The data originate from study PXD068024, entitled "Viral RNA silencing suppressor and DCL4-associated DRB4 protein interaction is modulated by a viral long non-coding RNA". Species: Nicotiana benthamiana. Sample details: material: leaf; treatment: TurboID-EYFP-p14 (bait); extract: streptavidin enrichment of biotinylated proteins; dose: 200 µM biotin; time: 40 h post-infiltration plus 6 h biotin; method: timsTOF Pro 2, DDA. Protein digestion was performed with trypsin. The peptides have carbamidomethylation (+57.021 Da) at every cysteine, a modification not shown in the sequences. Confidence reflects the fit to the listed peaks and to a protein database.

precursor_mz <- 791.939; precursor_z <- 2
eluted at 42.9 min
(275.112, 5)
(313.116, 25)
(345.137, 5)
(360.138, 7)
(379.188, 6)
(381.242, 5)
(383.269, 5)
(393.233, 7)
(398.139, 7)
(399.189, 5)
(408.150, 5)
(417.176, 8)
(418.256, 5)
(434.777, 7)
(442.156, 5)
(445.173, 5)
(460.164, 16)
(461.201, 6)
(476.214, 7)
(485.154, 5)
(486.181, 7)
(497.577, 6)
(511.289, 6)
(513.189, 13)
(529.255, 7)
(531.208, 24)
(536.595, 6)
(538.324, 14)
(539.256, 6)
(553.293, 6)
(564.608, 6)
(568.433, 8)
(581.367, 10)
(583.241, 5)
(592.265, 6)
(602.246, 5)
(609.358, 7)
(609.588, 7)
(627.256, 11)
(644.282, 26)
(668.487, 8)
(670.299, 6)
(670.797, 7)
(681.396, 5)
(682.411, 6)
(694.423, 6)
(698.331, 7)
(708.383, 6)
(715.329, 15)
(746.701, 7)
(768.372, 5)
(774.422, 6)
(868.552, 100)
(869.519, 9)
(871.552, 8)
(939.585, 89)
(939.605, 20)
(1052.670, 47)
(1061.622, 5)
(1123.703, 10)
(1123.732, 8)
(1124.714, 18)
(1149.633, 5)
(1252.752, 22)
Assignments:
* 868.552 = y8
* 434.777 = y8 2+
* 939.585 = y9 +A
* 1052.670 = y10 +L
* 1123.703 = y11 +A
* 1252.752 = y12 +E
* 460.164 = b4
* 531.208 = b5 +A
* 644.282 = b6 +L
* 715.329 = b7 +A
* 313.116 = b3-H2O
* 442.156 = b4-H2O
* 513.189 = b5-H2O
* 627.256 = b6-NH3
* 345.137 = int. SQE
* 538.324 = int. PLVEV
* 609.358 = int. PLVEVA
Candidate peptides:
1. DSQEALAPLVEVAIK - 45%
2. DSQEALAPLVEVALK - 45%
Neutral mass: 1581.863 Da